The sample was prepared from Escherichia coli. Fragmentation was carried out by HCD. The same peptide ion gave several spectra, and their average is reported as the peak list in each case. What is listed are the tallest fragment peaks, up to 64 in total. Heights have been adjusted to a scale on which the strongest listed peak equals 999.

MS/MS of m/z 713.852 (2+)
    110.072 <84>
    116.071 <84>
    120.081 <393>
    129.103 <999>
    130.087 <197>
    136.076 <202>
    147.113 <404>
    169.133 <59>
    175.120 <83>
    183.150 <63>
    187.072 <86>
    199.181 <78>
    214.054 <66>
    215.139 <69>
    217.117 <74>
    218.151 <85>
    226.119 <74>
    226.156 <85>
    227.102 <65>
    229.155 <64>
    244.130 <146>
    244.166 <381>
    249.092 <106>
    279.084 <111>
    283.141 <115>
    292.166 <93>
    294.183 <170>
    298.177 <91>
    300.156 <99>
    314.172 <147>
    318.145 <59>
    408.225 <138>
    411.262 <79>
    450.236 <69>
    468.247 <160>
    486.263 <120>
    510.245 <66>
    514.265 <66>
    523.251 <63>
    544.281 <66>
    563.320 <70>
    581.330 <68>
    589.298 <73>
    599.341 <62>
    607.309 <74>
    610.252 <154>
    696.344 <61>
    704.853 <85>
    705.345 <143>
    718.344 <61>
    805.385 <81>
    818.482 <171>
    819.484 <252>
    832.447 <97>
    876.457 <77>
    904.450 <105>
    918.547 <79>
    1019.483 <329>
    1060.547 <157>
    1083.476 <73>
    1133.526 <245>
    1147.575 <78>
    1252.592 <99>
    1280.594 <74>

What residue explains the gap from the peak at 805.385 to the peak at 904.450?
Observed 99.065, residue mass 99.068, matched to valine (V).

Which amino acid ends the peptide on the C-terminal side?
Lysine, symbol K.

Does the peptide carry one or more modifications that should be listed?
No, nothing to report.

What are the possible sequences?
* IERDFGSVDNFK: very high, 99%

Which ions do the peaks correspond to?
y1	147.113
y2	294.183
y3	408.225
y4	523.251
b4	514.265
b7	805.385
b8	904.450
b9	1019.483
b9 2+	510.245
b10	1133.526
b11	1280.594
y1-H2O	129.103
y1-NH3	130.087
a2	215.139
a4	486.263
a8	876.457
a11	1252.592
precursor-H2O 2+	704.853
precursor-NH3 2+	705.345
int GSV-H2O	226.119
int GSV	244.130
F immonium	120.081

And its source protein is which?
Superoxide dismutase [Mn] (sodA, P00448), residues 103 to 114.

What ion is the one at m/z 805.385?
The signal at m/z 805.385 corresponds to b7, namely the first 7 residues (IERDFGS), charge 1+.

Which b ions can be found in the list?
b4, b7, b8, b9, b10 and b11.